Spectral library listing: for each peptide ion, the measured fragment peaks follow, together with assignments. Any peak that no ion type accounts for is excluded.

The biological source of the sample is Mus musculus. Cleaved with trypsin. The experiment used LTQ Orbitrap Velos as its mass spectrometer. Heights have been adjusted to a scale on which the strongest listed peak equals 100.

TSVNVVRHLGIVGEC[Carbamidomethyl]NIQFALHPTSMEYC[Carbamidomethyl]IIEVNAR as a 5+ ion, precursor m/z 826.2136
(102.055 | 8.3) "immonium E"
(110.072 | 28.4) "immonium H"
(120.081 | 13.5) "immonium F"
(133.043 | 54.7) "immonium C(cam)"
(136.076 | 97.4) "immonium Y"
(158.093 | 5.5) "y1-NH3+"
(175.119 | 18.9) "y1+"
(189.088 | 7.8) "b2+"
(215.139 | 6.8) "internal IE-CO"
(235.120 | 6.1) "internal HP"
(243.134 | 11.8) "internal IE"
(246.158 | 5.7) "y2+"
(270.145 | 6.9) "b3-H2O+"
(275.084 | 5.8) "internal C[Carbamidomethyl]N"
(343.174 | 8.4) "y3-NH3+"
(360.200 | 15.5) "y3+"
(459.269 | 53.4) "y4+"
(503.796 | 6.1) "b9++"
(532.305 | 28.6) "b10++"
(546.225 | 8.0) "internal PTSME"
(588.312 | 85.1) "y5+"
(588.848 | 21.8) "b11++"
(638.382 | 14.3) "b12++"
(666.892 | 7.2) "b13++"
(701.396 | 100.0) "y6+"
(731.414 | 17.0) "b14++"
(756.440 | 6.0) "b7+"
(811.432 | 8.5) "b15++"
(814.481 | 34.6) "y7+"
(868.452 | 28.2) "b16++"
(893.499 | 8.6) "b8+"
(924.994 | 10.9) "b17++"
(974.510 | 11.8) "y8+"
(989.024 | 8.1) "b18++"
(989.523 | 10.7) "b18++ M+1"
(1006.582 | 7.6) "b9+"
(1154.629 | 5.6) "b21++"
(1176.694 | 6.8) "b11+"
(1223.139 | 5.2) "b22++"
(1275.760 | 5.8) "b12+"
Conf.: strong, 90%